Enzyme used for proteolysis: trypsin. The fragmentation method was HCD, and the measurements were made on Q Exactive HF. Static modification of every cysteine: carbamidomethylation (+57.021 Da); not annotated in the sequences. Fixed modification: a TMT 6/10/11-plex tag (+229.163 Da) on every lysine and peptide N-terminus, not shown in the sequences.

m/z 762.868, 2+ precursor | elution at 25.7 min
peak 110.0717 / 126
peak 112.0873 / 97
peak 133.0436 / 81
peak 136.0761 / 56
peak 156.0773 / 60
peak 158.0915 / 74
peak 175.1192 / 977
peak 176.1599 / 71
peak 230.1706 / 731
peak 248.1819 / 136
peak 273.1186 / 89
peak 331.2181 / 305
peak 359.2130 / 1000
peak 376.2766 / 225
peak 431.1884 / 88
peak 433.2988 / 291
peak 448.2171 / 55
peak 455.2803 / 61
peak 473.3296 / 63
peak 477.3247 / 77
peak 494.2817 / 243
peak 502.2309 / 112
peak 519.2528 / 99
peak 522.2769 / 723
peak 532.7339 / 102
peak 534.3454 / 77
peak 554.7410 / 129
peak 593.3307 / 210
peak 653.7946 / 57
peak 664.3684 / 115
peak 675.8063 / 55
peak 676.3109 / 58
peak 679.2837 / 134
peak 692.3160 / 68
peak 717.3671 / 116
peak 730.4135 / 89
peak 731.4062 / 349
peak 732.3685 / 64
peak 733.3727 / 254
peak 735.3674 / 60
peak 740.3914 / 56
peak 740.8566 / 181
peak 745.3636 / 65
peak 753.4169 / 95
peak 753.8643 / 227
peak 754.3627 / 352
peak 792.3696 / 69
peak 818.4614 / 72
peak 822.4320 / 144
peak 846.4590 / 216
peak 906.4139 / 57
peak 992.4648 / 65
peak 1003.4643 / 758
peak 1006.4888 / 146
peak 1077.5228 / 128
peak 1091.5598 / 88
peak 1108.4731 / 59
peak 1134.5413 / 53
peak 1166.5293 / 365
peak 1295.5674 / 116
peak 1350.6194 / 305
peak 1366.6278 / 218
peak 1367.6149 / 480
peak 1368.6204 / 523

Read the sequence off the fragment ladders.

The precursor at m/z 762.868 with charge 2+ has a neutral mass of 1523.721 Da.

y series, C-terminal residue first, counted from water plus a proton (19.018):
y1 175.1192: +156.1014 = R
y ion 448.2171: +273.0979 = a gap that could be C(+57.02) + L/I, or S + W
y ion 519.2528: +71.0357 = A
y ion 679.2837: +160.0309 = C(+57.02)
y ion 792.3696: +113.0859 = L/I
y ion 906.4139: +114.0443 = N
y ion 1003.4643: +97.0504 = P
y ion 1166.5293: +163.0650 = Y
MH+ minus the last y ion: 358.20 = E with the terminal +229.16

We read the b series from the N-terminus, starting from a proton (1.007):
b1 359.2130: +358.2057 = E with the terminal +229.16
b2 522.2769: +163.0639 = Y
b4 733.3727: +211.0958 = a gap that could be N + P
b5 846.4590: +113.0863 = L/I
b6 1006.4888: +160.0298 = C(+57.02)
b7 1077.5228: +71.0340 = A
b8 1134.5413: +57.0185 = G
b10 1350.6194: +216.0781 = a gap that could be D + T, or E + S
From the last b ion up to MH+ less water: 156.10 = R

Together the steps give EYPNLCAG[216.0781 Da]R, with each open stretch written as its mass. I and L are not distinguished.

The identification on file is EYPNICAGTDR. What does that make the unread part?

- TD: calculated 216.075, observed 216.0781
Total: 1523.724 Da calculated, 1523.721 Da from the precursor.

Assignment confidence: high
Peaks accounted for: 175.1192: y1 +R, 448.2171: y4 +GTD, 519.2528: y5 +A, 679.2837: y6 +C, 792.3696: y7 +I, 906.4139: y8 +N, 1003.4643: y9 +P, 502.2309: y9^2+, 1166.5293: y10 +Y, 359.2130: b1 +E, 522.2769: b2 +Y, 733.3727: b4 +PN, 846.4590: b5 +I, 1006.4888: b6 +C, 1077.5228: b7 +A, 1134.5413: b8 +G, 1350.6194: b10 +TD, 158.0915: y1-17, 273.1186: y2-17, 431.1884: y4-17, 331.2181: a1, 494.2817: a2, 818.4614: a5, 753.8643: p-18^2+, 754.3627: p-17^2+, 112.0873: imm(R-17), 133.0436: imm(C(cam)), 136.0761: imm(Y), 230.1706: intact tag